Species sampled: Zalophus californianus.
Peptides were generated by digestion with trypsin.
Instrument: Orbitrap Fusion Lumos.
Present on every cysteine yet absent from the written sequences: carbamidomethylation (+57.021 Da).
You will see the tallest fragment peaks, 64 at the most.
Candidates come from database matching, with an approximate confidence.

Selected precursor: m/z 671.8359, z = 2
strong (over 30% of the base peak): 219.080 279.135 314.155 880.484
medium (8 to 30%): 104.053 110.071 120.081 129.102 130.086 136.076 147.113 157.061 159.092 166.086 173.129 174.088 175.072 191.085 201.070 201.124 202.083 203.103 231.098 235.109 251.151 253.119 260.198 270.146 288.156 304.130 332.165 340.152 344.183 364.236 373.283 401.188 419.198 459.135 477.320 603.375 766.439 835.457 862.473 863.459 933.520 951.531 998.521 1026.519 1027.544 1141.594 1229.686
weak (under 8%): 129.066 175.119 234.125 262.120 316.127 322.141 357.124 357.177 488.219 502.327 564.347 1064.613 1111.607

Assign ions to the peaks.
imm(F) = 120.08, y1-H2O+ = 129.10, y1-NH3+ = 130.09, imm(Y) = 136.08, y1+ = 147.11, a2+ = 174.09, b2+ = 202.08, y2+ = 260.20, b3+ = 316.13, TEL internal = 344.18, y3+ = 373.28, y4+ = 502.33, y5+ = 603.38, y6+ = 766.44, y7-H2O+ = 862.47, y7-NH3+ = 863.46, y7+ = 880.48, y8+ = 1027.54, y9+ = 1141.59

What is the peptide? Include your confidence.
NSNFNYTELLK (prob. 0.99)

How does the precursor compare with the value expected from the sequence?
The m/z should be 671.8355 in theory, so the error is +0.6 ppm.

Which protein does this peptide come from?
Haptoglobin (LOC113935937, A0A6J2EZV6), residues 275 to 285.